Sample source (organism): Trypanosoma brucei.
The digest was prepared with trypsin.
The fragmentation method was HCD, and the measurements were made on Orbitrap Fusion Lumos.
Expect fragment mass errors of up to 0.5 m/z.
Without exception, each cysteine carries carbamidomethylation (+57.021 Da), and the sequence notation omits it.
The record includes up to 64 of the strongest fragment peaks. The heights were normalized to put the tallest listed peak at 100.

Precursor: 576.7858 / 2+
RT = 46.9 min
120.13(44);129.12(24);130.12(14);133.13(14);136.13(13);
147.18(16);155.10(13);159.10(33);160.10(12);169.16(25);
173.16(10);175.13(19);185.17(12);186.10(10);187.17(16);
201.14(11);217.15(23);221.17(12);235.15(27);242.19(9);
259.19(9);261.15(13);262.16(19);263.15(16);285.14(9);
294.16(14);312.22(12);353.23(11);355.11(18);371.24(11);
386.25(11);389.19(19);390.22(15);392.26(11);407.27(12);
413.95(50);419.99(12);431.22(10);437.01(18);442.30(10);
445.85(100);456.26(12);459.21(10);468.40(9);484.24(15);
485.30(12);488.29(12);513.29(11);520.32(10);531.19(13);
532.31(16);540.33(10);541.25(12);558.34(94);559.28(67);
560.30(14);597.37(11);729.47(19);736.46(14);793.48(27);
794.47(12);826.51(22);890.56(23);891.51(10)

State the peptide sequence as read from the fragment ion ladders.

Precursor m/z = 576.7858, charge = 2+, neutral mass = 1151.557 Da.

y series, read from the C-terminus, starting from water plus a proton (19.018):
y1 147.18: +128.16 = K/Q
y2 294.16: +146.98 = perhaps F, or M(+15.99)
y3 407.27: +113.11 = L/I
y4 520.32: +113.05 = L/I
y6 736.46: +216.14 = a gap, perhaps D + T, or E + S
y7 793.48: +57.02 = G
y8 890.56: +97.08 = P
From the final y ion to the whole peptide (MH+): 262.00 = a gap, perhaps D + F, or D + M(+15.99), or M + M, or V + Y

Putting the steps together: <262.00>PG<216.14>LL<146.98>(K/Q). This is not a full sequence. I and L are not distinguished.

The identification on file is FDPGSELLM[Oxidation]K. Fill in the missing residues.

The gap of 262.00 is FD, calculated 262.095.
The gap of 216.14 is SE, calculated 216.075.
The gap of 146.98 is M[Oxidation], calculated 147.035.
Total: 1151.553 Da calculated, 1151.557 Da from the precursor.

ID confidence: 99%
Interpreted peaks: 147.18: y1 | 294.16: y2 | 407.27: y3 | 520.32: y4 | 736.46: y6 | 793.48: y7 | 890.56: y8 | 445.85: y8(2+) | 129.12: y1-H2O | 235.15: a2 | 389.19: a4 or y3-H2O | 794.47: y7 isotope | 891.51: y8 isotope